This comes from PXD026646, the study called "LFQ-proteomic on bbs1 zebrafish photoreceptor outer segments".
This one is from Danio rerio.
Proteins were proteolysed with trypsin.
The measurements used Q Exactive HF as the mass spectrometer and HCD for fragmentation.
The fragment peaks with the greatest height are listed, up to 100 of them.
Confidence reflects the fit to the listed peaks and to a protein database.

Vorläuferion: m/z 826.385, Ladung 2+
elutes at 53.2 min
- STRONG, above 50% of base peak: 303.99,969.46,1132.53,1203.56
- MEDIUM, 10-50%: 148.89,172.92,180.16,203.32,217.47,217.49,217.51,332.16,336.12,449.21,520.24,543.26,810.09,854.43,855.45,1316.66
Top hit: STM[Oxidation]LAYDSSTLQYR, high, 90%
PTMs: oxidation on M3 | Chemical formula: C70H110N18O26S | Matched intensity: 61% | Bonds covered: 5 of 13 | From protein: Gamma-aminobutyric acid receptor subunit beta-2 (gabrb2a, A4FUK8) | Organism: Danio rerio | Order not fixed by the main ion series: S1-M3, S8-R14
Annotation:
| m/z | ion |
|---|---|
| 332.16 | internal M[Oxidation]LA |
| 336.12 | b3 |
| 449.21 | b4 |
| 520.24 | b5 |
| 854.43 | y7 |
| 969.46 | y8 |
| 1132.53 | y9 |
| 1203.56 | y10 |
| 1316.66 | y11 |